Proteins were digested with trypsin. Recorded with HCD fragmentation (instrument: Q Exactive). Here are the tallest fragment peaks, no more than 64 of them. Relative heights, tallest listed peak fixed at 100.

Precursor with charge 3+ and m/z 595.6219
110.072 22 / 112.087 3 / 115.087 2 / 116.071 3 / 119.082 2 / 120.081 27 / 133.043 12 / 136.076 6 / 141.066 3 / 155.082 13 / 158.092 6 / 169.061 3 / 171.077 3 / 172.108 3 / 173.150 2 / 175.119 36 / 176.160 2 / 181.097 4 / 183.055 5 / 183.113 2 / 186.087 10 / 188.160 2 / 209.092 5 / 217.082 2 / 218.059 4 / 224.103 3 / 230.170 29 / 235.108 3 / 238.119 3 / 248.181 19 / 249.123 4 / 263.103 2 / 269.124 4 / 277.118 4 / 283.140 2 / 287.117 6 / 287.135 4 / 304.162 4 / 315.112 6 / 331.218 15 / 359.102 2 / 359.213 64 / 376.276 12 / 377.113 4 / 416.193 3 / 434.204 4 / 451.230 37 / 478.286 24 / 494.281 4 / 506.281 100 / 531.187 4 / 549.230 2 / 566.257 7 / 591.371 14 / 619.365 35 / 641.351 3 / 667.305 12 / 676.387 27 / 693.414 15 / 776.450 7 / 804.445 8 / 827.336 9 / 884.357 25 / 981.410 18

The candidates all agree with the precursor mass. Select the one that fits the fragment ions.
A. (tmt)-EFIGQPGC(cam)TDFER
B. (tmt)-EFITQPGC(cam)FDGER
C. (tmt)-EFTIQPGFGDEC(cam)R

Choose A, (tmt)-EFIGQPGC(cam)TDFER.

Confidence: very strong
Marked peaks:
506.281	b2
359.213	b1
451.230	y3
175.119	y1
619.365	b3
230.170	intact tag
120.081	imm(F)
676.387	b4
884.357	y7
478.286	a2
981.410	y8
331.218	a1
591.371	a3
155.082	int(PG)
667.305	y5
133.043	imm(C(cam))
186.087	int(GQ)
827.336	y6
804.445	b5
566.257	y4
776.450	a5
315.112	int(PGC(cam))
158.092	y1-NH3
304.162	y2
287.135	y2-NH3
218.059	int(GC(cam))
277.118	int(FE)
249.123	int(FE-CO)
377.113	int(C(cam)TD)
531.187	int(PGC(cam)TD)
434.204	y3-NH3
235.108	int(DF-CO)
112.087	imm(R-NH3)
217.082	int(TD)
359.102	int(C(cam)TD-H2O)
283.140	int(GQP)
263.103	int(DF)
549.230	y4-NH3